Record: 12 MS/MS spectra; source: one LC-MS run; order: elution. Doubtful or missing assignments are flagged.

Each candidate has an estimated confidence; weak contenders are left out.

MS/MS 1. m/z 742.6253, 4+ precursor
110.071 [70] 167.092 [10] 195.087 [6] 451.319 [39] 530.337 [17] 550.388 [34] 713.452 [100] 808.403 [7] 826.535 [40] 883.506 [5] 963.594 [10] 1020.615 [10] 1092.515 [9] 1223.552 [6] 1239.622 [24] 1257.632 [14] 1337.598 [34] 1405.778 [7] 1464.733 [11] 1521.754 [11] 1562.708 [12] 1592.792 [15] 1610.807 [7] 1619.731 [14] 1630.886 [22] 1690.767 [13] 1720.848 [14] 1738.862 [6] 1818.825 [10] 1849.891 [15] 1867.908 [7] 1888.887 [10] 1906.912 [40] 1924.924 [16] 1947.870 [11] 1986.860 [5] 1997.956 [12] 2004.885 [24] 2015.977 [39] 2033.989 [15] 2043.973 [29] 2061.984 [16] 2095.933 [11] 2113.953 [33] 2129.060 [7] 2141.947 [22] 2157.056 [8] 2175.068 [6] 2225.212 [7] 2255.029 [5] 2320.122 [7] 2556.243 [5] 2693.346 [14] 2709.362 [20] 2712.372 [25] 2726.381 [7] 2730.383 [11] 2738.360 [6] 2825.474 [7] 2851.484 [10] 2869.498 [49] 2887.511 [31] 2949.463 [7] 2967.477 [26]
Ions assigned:
  110.071 immonium H
  167.092 int GH-CO
  195.087 int GH
  451.319 y1+
  550.388 y2+
  713.452 y3+
  826.535 y4+
  963.594 y5+
  1020.615 y6+
  1405.778 y10+
  1464.733 b10-H3PO4+
  1521.754 b11-H3PO4+
  1562.708 b10+
  1592.792 b12-H3PO4+
  1619.731 b11+
  1690.767 b12+
  1720.848 b13-H3PO4+
  1818.825 b13+
  1849.891 b14-H3PO4+
  1906.912 b15-H3PO4+
  1947.870 b14+
  2004.885 b15+
  2043.973 b16-H3PO4+
  2113.953 a16+
  2141.947 b16+
  2157.056 b17-H3PO4+
  2255.029 b17+
  2320.122 b18-H3PO4+
  2967.477 prec+
Best match: [+304.2071]-QS[+79.9663]PTHEMNPRGAQEGHIYVK[+304.2071] - long shot

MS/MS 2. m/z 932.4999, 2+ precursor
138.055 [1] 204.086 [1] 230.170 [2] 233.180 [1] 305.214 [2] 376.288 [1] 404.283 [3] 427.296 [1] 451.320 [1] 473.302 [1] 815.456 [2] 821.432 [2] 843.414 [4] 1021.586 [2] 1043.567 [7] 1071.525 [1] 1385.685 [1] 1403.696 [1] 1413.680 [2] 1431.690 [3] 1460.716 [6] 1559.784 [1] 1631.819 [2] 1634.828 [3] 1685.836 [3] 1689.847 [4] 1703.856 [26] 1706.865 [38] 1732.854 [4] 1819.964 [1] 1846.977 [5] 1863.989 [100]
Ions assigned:
  305.214 cleaved tag
  376.288 a1+
  404.283 b1+
  451.320 y1+
  815.456 y4+
  821.432 b6+
  1043.567 y6+
  1385.685 y10-H2O+
  1403.696 y10+
  1413.680 b11+
  1460.716 y11+
  1863.989 prec+
Best match: [+304.2071]-VGGTSDVEVNEK[+304.2071] with a sodium ion in place of a proton (+21.982 Da) (unlocalised) - toss-up

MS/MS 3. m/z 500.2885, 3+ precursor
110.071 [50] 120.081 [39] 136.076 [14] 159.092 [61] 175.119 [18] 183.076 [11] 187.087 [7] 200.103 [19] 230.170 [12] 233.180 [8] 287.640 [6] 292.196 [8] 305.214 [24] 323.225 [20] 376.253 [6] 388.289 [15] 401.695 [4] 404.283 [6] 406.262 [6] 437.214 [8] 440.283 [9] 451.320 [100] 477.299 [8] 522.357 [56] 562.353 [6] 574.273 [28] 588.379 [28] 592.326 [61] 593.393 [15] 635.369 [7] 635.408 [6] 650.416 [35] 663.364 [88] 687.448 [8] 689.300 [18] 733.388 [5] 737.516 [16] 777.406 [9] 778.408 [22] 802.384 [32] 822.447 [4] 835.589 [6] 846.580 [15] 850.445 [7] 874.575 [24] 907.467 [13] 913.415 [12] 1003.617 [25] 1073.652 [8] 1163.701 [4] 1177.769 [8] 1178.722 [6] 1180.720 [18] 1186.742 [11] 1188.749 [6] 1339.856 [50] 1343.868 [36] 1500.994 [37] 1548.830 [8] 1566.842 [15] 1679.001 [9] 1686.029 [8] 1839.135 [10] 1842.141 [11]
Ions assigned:
  159.092 immonium W
  200.103 int GAA
  305.214 cleaved tag
  406.262 b1+
  451.320 y1+
  477.299 b2+
  522.357 y2+
  592.326 b3+
  593.393 y3+
  635.369 a4+
  650.416 y4+
  663.364 b4+
Best match: [+304.2071]-TADAWGAAK[+304.2071] - near certain
Modified residues: a TMTpro tag on the N-terminus and a TMTpro tag on K9

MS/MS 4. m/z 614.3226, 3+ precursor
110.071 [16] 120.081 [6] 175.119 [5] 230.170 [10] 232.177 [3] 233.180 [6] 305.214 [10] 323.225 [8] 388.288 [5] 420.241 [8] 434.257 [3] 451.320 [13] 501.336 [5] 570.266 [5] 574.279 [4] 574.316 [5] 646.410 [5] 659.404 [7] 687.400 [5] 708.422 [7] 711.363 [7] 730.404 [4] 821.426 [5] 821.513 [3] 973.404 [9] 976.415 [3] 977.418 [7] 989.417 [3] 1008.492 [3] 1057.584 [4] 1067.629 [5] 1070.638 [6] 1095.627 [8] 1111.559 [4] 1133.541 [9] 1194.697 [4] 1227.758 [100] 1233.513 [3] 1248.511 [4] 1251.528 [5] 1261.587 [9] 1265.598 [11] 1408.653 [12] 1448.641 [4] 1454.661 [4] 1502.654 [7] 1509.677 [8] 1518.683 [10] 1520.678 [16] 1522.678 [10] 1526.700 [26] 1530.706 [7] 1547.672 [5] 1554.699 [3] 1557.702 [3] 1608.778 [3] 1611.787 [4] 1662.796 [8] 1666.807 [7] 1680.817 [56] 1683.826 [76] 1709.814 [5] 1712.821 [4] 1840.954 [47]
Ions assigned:
  305.214 cleaved tag
  420.241 b1+
  451.320 y1+
  708.422 y4+
  711.363 y10++
  1008.492 y6+
  1133.541 b7+
  1840.954 prec+
Best match: [+304.2071]-DAQTLYDAGEK[+304.2071] with a sodium ion in place of a proton (+21.982 Da); the site is not settled - long shot

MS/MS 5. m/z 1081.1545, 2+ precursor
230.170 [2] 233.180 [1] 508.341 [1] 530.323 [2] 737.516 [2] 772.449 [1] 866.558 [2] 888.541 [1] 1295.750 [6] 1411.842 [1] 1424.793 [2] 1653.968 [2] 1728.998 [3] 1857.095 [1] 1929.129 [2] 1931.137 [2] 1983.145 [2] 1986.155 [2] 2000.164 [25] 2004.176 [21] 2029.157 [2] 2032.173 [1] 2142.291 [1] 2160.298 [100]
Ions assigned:
  508.341 y2+
  737.516 b1+
  866.558 b2+
  1295.750 y9+
  1411.842 b7+
  1424.793 y10+
  1653.968 b9+
Best match: [+304.2071]-K[+304.2071]EPALLELEGK[+304.2071] with a sodium ion in place of a proton (+21.982 Da) (unlocalised) - toss-up

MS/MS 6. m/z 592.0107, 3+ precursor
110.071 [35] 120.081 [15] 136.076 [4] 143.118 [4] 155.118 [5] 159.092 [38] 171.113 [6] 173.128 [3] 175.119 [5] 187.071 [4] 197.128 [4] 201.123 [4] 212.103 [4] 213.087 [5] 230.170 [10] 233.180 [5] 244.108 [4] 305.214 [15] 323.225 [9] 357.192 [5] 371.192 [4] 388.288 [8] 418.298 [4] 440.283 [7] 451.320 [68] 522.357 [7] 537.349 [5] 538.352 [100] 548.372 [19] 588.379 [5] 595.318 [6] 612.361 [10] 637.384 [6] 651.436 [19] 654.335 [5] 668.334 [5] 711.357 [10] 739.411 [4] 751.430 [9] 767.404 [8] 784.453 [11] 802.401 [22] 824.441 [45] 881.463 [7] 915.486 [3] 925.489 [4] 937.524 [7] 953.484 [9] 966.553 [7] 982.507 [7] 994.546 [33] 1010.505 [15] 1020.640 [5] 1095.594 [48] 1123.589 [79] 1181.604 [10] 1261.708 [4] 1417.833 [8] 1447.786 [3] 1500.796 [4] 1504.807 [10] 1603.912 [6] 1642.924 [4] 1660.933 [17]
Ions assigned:
  143.118 a2+
  159.092 immonium W
  171.113 b2+
  173.128 int LS-CO
  187.071 int GE
  201.123 int LS
  213.087 int PD
  244.108 int GW
  305.214 cleaved tag
  357.192 b3+
  451.320 y1+
  538.352 y2+
  612.361 b5+
  651.436 y3+
  824.441 b7+
  937.524 b8+
  966.553 a9+
  994.546 b9+
  1095.594 a10+
  1123.589 b10+
  1417.833 y10+
  1603.912 y11+
  1642.924 y12-H2O+
  1660.933 y12+
Best match: LGWVRPDLGELSK[+304.2071] - near certain
Modified residues: a TMTpro tag on K13

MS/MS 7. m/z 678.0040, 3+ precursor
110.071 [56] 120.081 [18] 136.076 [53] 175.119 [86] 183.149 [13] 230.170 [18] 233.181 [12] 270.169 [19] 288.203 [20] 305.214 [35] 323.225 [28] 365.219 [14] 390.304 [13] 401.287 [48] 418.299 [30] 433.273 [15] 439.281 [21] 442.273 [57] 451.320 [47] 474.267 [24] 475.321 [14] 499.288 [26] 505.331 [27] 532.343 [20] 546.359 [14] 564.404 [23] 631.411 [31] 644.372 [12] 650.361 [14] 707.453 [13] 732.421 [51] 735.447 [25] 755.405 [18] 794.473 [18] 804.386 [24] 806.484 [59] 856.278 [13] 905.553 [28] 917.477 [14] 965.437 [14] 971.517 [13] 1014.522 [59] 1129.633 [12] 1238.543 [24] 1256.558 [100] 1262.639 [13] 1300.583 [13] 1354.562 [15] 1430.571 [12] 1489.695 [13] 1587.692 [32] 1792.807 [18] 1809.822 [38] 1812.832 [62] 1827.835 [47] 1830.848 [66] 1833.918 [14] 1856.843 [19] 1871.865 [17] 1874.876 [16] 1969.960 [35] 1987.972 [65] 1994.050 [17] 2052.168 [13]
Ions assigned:
  136.076 immonium Y
  175.119 y1+
  288.203 y2+
  305.214 cleaved tag
  390.304 a1+
  401.287 y3+
  418.299 b1+
  475.321 b2+
  499.288 y4-NH3+
  546.359 b3+
  644.372 y5+
  755.405 y6-H2O+
  971.517 y8+
  1262.639 y10+
Best match: [+304.2071]-IGAADYQPTEQDILR plus a calcium ion in place of two protons (+37.947 Da), site not determined - very likely

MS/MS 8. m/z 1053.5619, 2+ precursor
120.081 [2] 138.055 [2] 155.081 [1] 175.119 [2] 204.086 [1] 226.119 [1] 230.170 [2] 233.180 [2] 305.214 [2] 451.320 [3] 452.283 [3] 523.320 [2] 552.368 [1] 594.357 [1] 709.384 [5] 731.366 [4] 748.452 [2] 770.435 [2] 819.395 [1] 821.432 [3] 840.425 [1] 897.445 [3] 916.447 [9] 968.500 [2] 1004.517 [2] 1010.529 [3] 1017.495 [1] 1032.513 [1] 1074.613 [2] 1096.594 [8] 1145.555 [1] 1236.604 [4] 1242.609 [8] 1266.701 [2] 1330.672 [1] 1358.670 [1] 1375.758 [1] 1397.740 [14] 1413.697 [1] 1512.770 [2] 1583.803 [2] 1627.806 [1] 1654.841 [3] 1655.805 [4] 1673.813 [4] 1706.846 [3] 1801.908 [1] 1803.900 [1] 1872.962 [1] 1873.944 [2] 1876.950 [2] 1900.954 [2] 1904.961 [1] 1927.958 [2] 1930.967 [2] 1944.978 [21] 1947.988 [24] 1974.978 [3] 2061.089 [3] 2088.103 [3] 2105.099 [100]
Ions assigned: no ion series assigned
Best match: unknown

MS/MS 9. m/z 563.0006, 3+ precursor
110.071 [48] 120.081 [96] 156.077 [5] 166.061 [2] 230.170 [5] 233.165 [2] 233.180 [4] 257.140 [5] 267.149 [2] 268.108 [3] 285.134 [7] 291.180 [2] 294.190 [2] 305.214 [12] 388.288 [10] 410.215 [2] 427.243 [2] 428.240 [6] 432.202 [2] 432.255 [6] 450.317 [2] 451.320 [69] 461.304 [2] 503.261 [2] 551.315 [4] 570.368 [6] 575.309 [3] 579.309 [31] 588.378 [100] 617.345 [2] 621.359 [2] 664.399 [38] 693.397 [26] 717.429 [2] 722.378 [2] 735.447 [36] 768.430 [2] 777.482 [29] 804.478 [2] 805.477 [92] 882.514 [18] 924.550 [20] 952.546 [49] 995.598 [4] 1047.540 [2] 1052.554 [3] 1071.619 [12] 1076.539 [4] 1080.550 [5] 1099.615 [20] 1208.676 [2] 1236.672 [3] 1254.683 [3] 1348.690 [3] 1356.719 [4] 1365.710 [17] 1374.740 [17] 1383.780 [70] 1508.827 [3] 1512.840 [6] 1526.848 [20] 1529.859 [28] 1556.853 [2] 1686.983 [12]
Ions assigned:
  110.071 immonium H
  120.081 immonium F
  257.140 int FH-CO
  285.134 int FH
  305.214 cleaved tag
  432.202 int FFH
  451.320 y1+
  551.315 a2+
  570.368 y2-H2O+
  579.309 b2+
  588.378 y2+
  664.399 a3+
  735.447 y3+
  777.482 a4+
  805.477 b4+
  882.514 y4+
  924.550 a5+
  952.546 b5+
  995.598 y5+
  1071.619 a6+
  1099.615 b6+
  1208.676 a7+
  1236.672 b7+
  1686.983 prec+
Best match: [+304.2071]-Q[-17.0265]YLLFFHK[+304.2071] - likely

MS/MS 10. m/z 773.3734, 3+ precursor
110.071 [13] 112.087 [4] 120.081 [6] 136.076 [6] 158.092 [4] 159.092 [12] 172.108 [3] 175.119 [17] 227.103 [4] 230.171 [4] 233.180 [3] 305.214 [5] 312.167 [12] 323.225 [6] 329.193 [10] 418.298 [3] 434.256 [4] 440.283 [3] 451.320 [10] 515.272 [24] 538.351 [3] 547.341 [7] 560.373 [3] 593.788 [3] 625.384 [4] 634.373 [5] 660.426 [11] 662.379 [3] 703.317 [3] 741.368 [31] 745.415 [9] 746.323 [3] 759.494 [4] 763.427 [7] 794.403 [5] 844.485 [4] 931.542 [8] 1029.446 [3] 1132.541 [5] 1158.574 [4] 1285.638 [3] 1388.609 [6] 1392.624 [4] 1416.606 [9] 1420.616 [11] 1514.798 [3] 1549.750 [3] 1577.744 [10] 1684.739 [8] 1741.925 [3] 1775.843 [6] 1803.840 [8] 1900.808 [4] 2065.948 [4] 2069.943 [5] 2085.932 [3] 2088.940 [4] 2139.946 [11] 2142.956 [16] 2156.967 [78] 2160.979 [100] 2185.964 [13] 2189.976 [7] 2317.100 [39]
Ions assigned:
  112.087 immonium R-NH3
  136.076 immonium Y
  158.092 y1-NH3+
  159.092 immonium W
  175.119 y1+
  305.214 cleaved tag
  312.167 y3-NH3+
  329.193 y3+
  418.298 b1+
  515.272 y4+
  634.373 b3+
  741.368 y6+
  794.403 b4+
  1132.541 y9+
  1285.638 b8+
  1549.750 a10+
  1577.744 b10+
  1684.739 y13+
  1775.843 a12+
  1803.840 b12+
  1900.808 y15+
  2069.943 b14-NH3+
Best match: [+304.2071]-LSEC[+57.0215]LQEVYEPEWPGR plus a sodium ion in place of a proton (+21.982 Da), site not determined - very likely

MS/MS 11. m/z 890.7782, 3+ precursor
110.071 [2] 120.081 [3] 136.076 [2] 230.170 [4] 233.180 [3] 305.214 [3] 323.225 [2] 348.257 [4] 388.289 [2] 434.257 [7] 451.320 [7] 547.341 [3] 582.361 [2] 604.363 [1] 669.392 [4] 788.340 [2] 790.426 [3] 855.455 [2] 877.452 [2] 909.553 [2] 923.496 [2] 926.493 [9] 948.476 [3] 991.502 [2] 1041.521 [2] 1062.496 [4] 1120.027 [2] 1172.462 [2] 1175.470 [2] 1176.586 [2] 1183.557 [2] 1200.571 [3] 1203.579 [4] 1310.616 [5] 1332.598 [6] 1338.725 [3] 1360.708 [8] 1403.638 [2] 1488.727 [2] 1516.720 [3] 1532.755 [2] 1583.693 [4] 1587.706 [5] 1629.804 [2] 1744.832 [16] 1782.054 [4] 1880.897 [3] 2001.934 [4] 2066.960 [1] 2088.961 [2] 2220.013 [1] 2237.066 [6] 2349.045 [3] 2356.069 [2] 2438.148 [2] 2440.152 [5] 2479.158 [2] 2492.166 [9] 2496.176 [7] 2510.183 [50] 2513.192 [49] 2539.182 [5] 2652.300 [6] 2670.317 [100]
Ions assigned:
  120.081 immonium F
  305.214 cleaved tag
  434.257 b1+
  451.320 y1+
  547.341 b2+
  582.361 y2+
  604.363 b3+
  669.392 y3+
  790.426 b5+
  855.455 y5+
  877.452 b6+
  926.493 y6+
  991.502 b7+
  1041.521 y7+
  1062.496 y18++
  1332.598 b10+
  1338.725 y10+
  1403.638 b11+
  1488.727 a12+
  1516.720 b12+
  1532.755 y12+
  1629.804 b13+
  1744.832 b14+
  1880.897 y15+
  2001.934 b17+
  2066.960 y17+
  2088.961 b18+
  2220.013 b19+
  2237.066 y19+
  2670.317 prec+
Best match: [+304.2071]-ELGGESNFGDALLDAGESMK[+304.2071] with a sodium ion in place of a proton (+21.982 Da) (unlocalised) - very likely

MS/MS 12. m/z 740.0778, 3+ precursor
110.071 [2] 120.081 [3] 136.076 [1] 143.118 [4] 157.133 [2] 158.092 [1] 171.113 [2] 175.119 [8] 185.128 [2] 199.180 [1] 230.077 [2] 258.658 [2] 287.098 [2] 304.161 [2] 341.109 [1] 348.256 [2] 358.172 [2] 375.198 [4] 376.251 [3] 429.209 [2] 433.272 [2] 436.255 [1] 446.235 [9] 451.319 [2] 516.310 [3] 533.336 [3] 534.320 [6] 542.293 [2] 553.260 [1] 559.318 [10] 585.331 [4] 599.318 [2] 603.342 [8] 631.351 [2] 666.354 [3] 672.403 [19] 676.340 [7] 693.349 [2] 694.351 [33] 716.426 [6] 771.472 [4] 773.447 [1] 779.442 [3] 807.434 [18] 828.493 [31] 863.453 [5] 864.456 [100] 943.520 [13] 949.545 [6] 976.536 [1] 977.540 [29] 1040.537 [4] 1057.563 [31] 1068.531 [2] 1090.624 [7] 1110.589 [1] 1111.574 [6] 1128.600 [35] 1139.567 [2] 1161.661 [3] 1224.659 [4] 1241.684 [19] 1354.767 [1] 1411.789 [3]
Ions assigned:
  143.118 int LG-CO
  157.133 int LA-CO
  158.092 y1-NH3+
  171.113 int LG
  175.119 y1+
  185.128 int LA
  230.077 int ND
  287.098 int NDG
  304.161 y2+
  348.256 a1+
  358.172 y3-NH3+
  375.198 y3+
  376.251 b1+
  429.209 y4-NH3+
  433.272 b2+
  446.235 y4+
  516.310 b3-H2O+
  534.320 b3+
  542.293 y5-NH3+
  559.318 y5+
  666.354 a4+
  672.403 y6+
  676.340 b4-H2O+
  694.351 b4+
  771.472 y7+
  779.442 a5+
  807.434 b5+
  828.493 y8+
  864.456 b6+
  943.520 y9+
  949.545 a7+
  977.540 b7+
  1040.537 y10-NH3+
  1057.563 y10+
  1090.624 b8+
  1110.589 y11-H2O+
  1111.574 y11-NH3+
  1128.600 y11+
  1161.661 b9+
  1224.659 y12-NH3+
  1241.684 y12+
  1354.767 y13+
  1411.789 y14+
Best match: [+304.2071]-AGTC[+57.0215]LGILANDGVLLAAER - near certain
Modified residues: a TMTpro tag on the N-terminus and carbamidomethylation on C4

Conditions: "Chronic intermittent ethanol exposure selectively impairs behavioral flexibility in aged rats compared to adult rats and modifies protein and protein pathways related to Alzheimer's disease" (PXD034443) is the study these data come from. Sample origin: Rattus norvegicus. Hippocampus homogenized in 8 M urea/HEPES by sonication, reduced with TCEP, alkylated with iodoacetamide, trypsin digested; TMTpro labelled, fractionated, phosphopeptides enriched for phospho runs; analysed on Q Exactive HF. Experimental condition: material: hippocampus; time: aged (70 weeks old at start); tmt mix: ethanol gavage and water gavage rats; fraction: 17. Protease for the digest: trypsin. The peptides were measured on Q Exactive HF.